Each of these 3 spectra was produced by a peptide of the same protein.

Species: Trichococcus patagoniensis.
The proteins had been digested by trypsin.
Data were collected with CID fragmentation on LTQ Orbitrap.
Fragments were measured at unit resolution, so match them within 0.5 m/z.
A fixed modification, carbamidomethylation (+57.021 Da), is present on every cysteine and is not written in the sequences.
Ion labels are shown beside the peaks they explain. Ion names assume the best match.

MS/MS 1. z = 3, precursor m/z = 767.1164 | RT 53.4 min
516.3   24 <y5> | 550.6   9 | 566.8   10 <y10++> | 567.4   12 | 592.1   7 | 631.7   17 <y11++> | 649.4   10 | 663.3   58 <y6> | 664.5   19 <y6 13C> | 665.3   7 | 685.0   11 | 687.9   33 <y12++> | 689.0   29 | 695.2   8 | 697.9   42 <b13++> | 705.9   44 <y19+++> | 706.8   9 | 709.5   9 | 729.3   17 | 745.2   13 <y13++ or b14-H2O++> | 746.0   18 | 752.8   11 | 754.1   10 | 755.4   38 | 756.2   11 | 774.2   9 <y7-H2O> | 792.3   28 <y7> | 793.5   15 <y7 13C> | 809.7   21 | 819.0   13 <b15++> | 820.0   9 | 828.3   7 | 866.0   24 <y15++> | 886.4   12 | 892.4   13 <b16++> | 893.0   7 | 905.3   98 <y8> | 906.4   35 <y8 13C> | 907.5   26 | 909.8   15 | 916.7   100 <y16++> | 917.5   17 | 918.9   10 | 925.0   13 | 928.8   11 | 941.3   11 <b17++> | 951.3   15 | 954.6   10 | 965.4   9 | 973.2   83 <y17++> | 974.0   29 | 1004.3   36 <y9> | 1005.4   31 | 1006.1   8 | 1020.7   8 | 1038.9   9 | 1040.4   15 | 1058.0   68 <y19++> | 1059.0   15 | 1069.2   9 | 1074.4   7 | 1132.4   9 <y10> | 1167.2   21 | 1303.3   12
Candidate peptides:
* LAGLITIKDIEKVIEFPNSAK, 99%

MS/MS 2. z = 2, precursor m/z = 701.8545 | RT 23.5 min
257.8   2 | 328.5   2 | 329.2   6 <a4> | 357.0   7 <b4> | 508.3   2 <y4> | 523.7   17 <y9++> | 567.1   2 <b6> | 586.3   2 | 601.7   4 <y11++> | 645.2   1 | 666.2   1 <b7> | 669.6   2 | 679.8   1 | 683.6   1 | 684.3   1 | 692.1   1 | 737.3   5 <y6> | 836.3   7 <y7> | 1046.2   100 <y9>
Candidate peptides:
* ISGVPIVNDM(ox)GER, 99%

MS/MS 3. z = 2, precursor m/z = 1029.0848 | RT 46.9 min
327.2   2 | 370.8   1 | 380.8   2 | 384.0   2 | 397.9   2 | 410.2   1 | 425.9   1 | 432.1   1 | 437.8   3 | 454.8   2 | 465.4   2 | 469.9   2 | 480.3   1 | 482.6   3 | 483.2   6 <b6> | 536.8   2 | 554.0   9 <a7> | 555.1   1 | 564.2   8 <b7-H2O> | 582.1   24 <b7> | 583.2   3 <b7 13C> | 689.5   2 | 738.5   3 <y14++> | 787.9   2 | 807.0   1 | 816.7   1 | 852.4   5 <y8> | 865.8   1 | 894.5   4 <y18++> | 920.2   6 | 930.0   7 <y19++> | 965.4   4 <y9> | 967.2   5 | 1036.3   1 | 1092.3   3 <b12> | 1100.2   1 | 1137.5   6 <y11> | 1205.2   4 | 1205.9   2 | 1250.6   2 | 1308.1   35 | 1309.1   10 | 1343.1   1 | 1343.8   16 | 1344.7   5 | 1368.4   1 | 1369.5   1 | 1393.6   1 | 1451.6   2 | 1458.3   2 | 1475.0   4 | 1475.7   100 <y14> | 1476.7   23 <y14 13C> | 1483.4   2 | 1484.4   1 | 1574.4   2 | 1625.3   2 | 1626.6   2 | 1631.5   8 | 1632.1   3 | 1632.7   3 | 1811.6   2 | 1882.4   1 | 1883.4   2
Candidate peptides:
* VVAGVGVPQITAIYDAASVAR, 99%

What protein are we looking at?
Inosine-5'-monophosphate dehydrogenase (guaB, A0A2T5IIF9).

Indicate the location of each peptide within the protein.
ISGVPIVNDMGER (122-134), LAGLITIKDIEKVIEFPNSAK (197-217), VVAGVGVPQITAIYDAASVAR (314-334).

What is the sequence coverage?
Out of 494 residues, 55; that is 11%.